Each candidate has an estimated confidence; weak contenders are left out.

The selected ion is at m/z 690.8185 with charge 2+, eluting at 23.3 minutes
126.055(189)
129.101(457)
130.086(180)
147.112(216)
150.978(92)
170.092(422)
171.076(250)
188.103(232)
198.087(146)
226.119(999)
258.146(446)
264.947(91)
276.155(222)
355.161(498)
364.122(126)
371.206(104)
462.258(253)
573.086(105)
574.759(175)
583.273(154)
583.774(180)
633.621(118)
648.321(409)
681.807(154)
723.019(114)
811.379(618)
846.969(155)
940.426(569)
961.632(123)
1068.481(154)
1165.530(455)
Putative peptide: QSPQEYGESVEK
Posterior probability: 99%
Mods: none
Calculated monoisotopic mass: 1379.6205 Da
Matched intensity: 78%
Cleavages seen: 8 of 11
Protein's organism: Plasmodium falciparum
Identified fragments:
226.12 int PQ
811.38 y7
940.43 y8
355.16 int PQE
129.10 y1-18
1165.53 y10
258.15 y2-18
648.32 y6
462.26 y4
188.10 a2
276.16 y2
147.11 y1
130.09 y1-17
583.77 y10^2+ M+1
574.76 y10-17^2+
583.27 y10^2+
1068.48 y9
681.81 p-18^2+
198.09 b2-18

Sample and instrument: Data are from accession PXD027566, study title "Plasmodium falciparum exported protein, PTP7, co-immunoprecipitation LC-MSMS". The specimen is from Plasmodium falciparum 3D7. Trophozoite-infected RBCs lysed in 1% Triton X-100; GFP-Trap pull-down; on-bead elution with formic acid/trifluoroethanol, TCEP reduction, trypsin digestion; ESI LC-MS/MS on Q Exactive HF. Conditions of this sample: material: infected red blood cells, mid-trophozoite stage; genotype: PTP7-GFP endogenous tag; treatment: GFP-Trap pull-down of PTP7-GFP; time: mid-trophozoite stage; medium: RPMI 1640 with human serum and AlbuMAX II, human red blood cells; extract: co-immunoprecipitation eluate (GFP-Trap). Protease used: trypsin. Spectra were acquired on Q Exactive HF.